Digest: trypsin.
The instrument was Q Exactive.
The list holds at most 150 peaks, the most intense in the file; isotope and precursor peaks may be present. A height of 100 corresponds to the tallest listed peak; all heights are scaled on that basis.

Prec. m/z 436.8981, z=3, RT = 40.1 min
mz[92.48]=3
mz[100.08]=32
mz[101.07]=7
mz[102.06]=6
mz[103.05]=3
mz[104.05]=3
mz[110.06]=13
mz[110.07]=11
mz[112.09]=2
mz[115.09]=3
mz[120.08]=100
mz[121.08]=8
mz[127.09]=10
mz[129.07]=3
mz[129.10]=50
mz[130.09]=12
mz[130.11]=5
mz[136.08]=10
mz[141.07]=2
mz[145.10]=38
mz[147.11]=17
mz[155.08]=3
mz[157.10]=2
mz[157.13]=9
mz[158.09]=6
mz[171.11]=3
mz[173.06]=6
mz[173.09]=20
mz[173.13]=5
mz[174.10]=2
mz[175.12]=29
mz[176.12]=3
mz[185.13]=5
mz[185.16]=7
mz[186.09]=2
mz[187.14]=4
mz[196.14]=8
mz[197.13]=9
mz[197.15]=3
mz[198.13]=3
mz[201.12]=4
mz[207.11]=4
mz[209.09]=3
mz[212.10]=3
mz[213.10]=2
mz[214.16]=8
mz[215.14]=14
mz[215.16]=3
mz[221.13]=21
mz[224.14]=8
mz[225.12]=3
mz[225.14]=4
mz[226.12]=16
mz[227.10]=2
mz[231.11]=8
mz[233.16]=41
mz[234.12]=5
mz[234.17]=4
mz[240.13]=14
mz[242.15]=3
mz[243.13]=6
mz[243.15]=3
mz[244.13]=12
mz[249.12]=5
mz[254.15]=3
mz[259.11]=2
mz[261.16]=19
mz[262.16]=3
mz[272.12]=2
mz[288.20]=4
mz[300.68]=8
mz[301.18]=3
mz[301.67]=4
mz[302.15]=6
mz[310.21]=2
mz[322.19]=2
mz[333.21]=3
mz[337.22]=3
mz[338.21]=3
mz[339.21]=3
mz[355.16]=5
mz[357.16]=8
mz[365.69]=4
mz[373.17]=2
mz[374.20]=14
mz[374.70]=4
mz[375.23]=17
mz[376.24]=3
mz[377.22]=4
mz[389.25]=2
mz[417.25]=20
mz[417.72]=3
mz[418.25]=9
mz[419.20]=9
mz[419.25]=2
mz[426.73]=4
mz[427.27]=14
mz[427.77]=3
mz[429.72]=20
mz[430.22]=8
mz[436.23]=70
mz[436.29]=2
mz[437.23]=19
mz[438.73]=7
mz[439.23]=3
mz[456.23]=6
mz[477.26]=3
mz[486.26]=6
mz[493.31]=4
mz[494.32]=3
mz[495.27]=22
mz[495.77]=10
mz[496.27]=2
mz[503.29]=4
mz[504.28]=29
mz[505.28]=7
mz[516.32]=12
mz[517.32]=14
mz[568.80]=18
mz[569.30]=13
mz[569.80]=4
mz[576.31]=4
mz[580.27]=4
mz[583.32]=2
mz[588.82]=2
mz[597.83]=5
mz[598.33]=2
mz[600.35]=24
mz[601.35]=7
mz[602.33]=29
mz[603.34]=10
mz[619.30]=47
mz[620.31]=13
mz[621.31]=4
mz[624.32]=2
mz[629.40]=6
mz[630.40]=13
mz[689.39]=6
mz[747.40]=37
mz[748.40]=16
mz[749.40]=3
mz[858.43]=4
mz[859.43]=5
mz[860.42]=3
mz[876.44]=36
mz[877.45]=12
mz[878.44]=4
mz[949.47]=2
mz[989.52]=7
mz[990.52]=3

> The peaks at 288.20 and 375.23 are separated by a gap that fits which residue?
gap=87.03; residue=serine (S); residue mass=87.03

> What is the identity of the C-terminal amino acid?
R (arginine).

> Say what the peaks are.
175.12 y1 +R | 288.20 y2 +I | 375.23 y3 +S | 504.28 y4 +E | 619.30 y5 +D | 747.40 y6 +K | 374.20 y6^2 | 876.44 y7 +E | 438.73 y7^2 | 989.52 y8 +L | 495.27 y8^2 | 568.80 y9^2 +F | 173.09 b2 +AT | 158.09 y1-17 | 486.26 y4-18 | 244.13 y4-17^2 | 365.69 y6-17^2 | 858.43 y7-18 | 429.72 y7-18^2 | 155.08 b2-18 | 302.15 b3-18 | 145.10 a2 | 173.13 SI-28 internal | 201.12 SI internal | 215.14 LE-28 internal | 221.13 TF-28 internal | 225.12 LE-18 internal | 231.11 TF-18 internal | 233.16 FL-28 internal | 243.13 LE internal | 249.12 TF internal | 261.16 FL internal | 355.16 EKD-18 internal | 373.17 EKD internal | 102.06 imm(E) | 112.09 imm(R-17) | 120.08 imm(F) | 121.08 imm(F)+i | 174.10 b2+i | 176.12 y1+i | 234.17 FL-28 internal+i | 262.16 FL internal+i | 374.70 y6^2+i | 376.24 y3+i | 430.22 y7-18^2+i | 439.23 y7^2+i | 495.77 y8^2+i | 496.27 y8^2+2i | 569.30 y9^2+i | 569.80 y9^2+2i | 620.31 y5+i | 621.31 y5+2i | 748.40 y6+i | 749.40 y6+2i | 877.45 y7+i | 990.52 y8+i

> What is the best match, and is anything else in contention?
ATFLEKDESIR (very high, 99%)
Likely co-fragmented peptide: DGVPQMVK (2+), giving 147.11 y1 | 173.06 b2 | 272.12 b3 | 377.22 y3 | 505.28 y4 | 602.33 y5